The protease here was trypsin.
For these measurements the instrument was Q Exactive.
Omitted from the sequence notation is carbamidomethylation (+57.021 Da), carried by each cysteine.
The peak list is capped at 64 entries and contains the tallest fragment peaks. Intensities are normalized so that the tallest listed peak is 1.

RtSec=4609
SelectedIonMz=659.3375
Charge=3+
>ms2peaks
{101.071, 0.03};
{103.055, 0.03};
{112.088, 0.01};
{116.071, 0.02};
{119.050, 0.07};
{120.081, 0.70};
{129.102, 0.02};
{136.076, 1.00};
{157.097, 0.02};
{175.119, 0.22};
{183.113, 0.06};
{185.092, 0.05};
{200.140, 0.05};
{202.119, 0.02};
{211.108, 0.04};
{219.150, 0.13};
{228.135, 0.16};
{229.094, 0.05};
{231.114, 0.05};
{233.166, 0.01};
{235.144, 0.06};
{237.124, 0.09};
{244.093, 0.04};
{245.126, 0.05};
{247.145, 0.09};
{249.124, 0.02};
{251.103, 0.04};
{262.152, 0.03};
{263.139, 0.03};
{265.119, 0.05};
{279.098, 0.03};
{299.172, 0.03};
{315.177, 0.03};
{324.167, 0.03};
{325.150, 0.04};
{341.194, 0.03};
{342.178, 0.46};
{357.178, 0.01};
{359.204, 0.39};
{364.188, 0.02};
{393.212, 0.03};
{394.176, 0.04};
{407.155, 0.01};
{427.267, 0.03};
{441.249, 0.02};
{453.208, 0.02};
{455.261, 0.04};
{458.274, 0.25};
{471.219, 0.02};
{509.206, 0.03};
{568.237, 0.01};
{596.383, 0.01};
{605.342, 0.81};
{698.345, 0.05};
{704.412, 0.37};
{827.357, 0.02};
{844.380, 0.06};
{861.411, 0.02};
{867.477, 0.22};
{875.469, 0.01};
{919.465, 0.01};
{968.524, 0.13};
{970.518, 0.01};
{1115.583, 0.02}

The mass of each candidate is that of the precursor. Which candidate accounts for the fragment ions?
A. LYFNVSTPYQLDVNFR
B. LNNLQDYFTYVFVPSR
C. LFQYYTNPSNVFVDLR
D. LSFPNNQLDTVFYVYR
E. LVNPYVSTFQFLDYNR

Answer: B
In terms of matched b and y ions, the counts are 1 for A, 14 for B, 2 for C, 1 for D and 1 for E.

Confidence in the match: 99%
Explained peaks: immonium Q = 101.07 | immonium R-NH3 = 112.09 | immonium F = 120.08 | immonium Y = 136.08 | PS-CO internal = 157.10 | y1 = 175.12 | PS internal = 185.09 | a2 = 200.14 | b2-NH3 = 211.11 | VF-CO internal = 219.15 | b2 = 228.14 | NN internal = 229.09 | FT-H2O internal = 231.11 | YV-CO internal = 235.14 | TY-CO internal = 237.12 | QD internal = 244.09 | y2-NH3 = 245.13 | VF internal = 247.15 | FT internal = 249.12 | DY-CO internal = 251.10 | y2 = 262.15 | YV internal = 263.14 | TY internal = 265.12 | DY internal = 279.10 | b3-H2O = 324.17 | b3-NH3 = 325.15 | y3-H2O = 341.19 | b3 = 342.18 | LQD internal = 357.18 | y3 = 359.20 | TYV internal = 364.19 | QDY internal = 407.16 | a4 = 427.27 | y4-NH3 = 441.25 | b4 = 455.26 | y4 = 458.27 | NLQD internal = 471.22 | y5 = 605.34 | b6 = 698.35 | y6 = 704.41 | b7-NH3 = 844.38 | b7 = 861.41 | y7 = 867.48 | y8 = 968.52 | y9 = 1115.58